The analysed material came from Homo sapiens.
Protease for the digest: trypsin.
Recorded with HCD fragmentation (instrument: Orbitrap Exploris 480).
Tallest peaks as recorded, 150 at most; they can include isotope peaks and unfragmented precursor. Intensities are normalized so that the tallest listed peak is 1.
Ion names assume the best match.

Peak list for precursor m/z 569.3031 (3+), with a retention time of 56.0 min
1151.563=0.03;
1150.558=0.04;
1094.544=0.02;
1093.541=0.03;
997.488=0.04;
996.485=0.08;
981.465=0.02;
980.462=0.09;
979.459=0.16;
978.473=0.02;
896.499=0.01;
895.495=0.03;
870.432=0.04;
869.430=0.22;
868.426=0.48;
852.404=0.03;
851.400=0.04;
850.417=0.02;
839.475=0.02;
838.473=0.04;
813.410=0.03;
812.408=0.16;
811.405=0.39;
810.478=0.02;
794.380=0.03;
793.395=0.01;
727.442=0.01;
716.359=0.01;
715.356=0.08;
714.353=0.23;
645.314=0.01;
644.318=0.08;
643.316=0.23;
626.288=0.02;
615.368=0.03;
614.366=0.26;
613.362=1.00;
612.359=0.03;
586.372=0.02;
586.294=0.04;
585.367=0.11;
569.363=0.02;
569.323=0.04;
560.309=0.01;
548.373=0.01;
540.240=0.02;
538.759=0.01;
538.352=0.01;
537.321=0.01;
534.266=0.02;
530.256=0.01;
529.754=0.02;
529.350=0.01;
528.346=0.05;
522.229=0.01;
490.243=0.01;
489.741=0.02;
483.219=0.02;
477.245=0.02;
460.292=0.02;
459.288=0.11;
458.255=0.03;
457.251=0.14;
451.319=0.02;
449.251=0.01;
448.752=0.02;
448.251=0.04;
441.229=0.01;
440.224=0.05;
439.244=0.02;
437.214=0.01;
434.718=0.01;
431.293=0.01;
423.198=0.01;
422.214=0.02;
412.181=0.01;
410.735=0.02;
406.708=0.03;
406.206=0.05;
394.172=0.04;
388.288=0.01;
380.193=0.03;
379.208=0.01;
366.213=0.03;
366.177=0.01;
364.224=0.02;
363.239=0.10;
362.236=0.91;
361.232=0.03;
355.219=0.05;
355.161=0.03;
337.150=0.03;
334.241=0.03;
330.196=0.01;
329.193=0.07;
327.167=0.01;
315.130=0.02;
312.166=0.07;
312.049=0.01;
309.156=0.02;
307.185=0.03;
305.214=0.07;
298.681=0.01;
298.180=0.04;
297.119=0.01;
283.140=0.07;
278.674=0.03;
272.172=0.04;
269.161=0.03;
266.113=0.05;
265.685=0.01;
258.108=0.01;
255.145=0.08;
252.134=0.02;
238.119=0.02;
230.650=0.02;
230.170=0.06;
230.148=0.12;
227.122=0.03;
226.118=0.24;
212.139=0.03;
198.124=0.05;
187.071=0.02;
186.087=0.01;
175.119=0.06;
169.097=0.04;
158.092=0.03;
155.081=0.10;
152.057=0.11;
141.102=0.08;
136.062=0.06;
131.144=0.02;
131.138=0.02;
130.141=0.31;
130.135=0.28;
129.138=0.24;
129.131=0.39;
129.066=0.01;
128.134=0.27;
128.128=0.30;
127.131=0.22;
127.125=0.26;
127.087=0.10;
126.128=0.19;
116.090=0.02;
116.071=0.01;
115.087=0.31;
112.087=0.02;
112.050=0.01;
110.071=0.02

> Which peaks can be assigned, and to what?
y1+ 175.12; y2+ 272.17; y3+ 329.19; y4+ 457.25; y5+ 586.29; y6+ 643.32; y7+ 714.35; y8+ 811.41; y8++ 406.21; y9+ 868.43; y9++ 434.72; y10+ 996.49; y11+ 1093.54; y12+ 1150.56; b1+ 362.24; b2+ 459.29; b4+ 613.36; b6+ 838.47; b7+ 895.50; y1-NH3+ 158.09; y2-NH3+ 255.15; y3-NH3+ 312.17; y4-H2O+ 439.24; y4-NH3+ 440.22; y6-NH3+ 626.29; y8-H2O+ 793.40; y8-NH3+ 794.38; y9-H2O+ 850.42; y9-NH3+ 851.40; y10-H2O+ 978.47; y10-NH3+ 979.46; y10-H2O++ 489.74; y11-NH3++ 538.76; a1+ 334.24; a2+ 431.29; a3+ 528.35; a4+ 585.37; a6+ 810.48; int PG-CO 127.09; int AG 129.07; int PA-CO 141.10; int PG 155.08; int PA 169.10; int QG 186.09; int GE 187.07; int PQ-CO 198.12; int PQ 226.12; int PPG 252.13; int EQ 258.11; int GPQ 283.14; int GEQ-H2O 297.12; int GEQ 315.13; int PAGE 355.16; int PGPQ 380.19; int EQGP 412.18; int PGPQG 437.21; int PPGPQ 477.25; int PAGEQ 483.22; int PPGPQG 534.27; int PAGEQG 540.24; imm R-NH3 112.09; whole tag 305.21; reporter 126.13; reporter 127.13; reporter 127.13; reporter 128.13; reporter 128.13; reporter 129.13; reporter 129.14; reporter 130.14; reporter 130.14; reporter 131.14; reporter 131.14; int PQ 13C 227.12; y3+ 13C 330.20; b1+ 13C 363.24; y8++ 13C 406.71; y4-NH3+ 13C 441.23; y4+ 13C 458.26; b2+ 13C 460.29; y10-H2O++ 13C 490.24; a3+ 13C 529.35; a4+ 13C 586.37; b4+ 13C 614.37; b4+ 13C2 615.37; y6+ 13C 644.32; y7+ 13C 715.36; y7+ 13C2 716.36; y8+ 13C 812.41; y8+ 13C2 813.41; b6+ 13C 839.48; y9-NH3+ 13C 852.40; y9+ 13C 869.43; y9+ 13C2 870.43; b7+ 13C 896.50; y10-NH3+ 13C 980.46; y10-NH3+ 13C2 981.47; y10+ 13C 997.49; y11+ 13C 1094.54; y12+ 13C 1151.56

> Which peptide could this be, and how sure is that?
1) (+304.21)-GPPGPQGPAGEQGPR (99%)

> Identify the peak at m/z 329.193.
m/z: 329.193 | Ion: y3+ | Description: the last 3 residues (GPR), charge 1+

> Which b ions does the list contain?
b1, b2, b4, b6 and b7.

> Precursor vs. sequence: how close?
By calculation the m/z is 569.3029, which means an error of +0.4 ppm.

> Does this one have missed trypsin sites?
It has none.